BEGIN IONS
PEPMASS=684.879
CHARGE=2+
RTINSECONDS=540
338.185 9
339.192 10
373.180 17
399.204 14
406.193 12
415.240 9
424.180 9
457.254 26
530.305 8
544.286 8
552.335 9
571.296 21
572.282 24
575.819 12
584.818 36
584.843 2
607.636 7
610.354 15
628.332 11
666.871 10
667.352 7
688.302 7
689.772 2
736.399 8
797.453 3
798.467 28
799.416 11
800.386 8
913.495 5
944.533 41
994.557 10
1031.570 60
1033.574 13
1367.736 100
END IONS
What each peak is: 457.254 y4, 571.296 y5, 797.453 y7, 944.533 y8, 1031.570 y9, 584.818 y10^2, 628.332 y11^2, 338.185 b3, 572.282 b5, 575.819 y10-H2O^2, 667.352 b6-H2O, 544.286 a5
Best candidate: LSHSFLLNPQGR
Probability: 99%
Modifications: none | Chemical formula: C61H97N19O17 | Calculated monoisotopic mass: 1367.7310 Da | Share of listed intensity explained: 45% | Bond coverage: 7 of 11 | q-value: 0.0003 | Residues whose order the peaks leave open: P9-R12

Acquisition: Protease for the digest: trypsin.